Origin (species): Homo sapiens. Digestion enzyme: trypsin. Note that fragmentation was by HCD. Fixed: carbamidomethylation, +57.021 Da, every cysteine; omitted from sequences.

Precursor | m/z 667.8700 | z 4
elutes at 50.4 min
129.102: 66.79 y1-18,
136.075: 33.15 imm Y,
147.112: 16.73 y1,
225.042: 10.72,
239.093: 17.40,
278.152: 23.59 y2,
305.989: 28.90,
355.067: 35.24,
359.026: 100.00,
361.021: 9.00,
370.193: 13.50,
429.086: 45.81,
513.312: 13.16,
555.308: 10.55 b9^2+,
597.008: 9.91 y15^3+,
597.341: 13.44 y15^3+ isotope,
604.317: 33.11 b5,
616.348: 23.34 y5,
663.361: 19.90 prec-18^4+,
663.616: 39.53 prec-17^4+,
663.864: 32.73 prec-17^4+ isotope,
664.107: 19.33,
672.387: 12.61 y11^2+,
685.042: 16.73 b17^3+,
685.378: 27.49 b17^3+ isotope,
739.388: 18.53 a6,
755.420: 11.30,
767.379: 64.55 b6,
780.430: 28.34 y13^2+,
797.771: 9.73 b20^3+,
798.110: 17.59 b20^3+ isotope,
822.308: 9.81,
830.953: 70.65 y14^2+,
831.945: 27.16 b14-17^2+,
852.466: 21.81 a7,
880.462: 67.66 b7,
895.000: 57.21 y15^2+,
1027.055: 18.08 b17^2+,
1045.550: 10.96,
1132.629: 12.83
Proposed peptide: ARYVNYIKTSEVVRLPYPLQMK (highly likely)
Theoretical neutral mass: 2667.4571 Da
Mass error: -2.3 ppm
Share of listed intensity explained: 70%
Bonds covered: 9 of 21
Taxon: Homo sapiens
Observed mass: 2667.451 Da
Order not shown by the fragments: A1-N5, S10-E11, V12-Y17, P18-Q20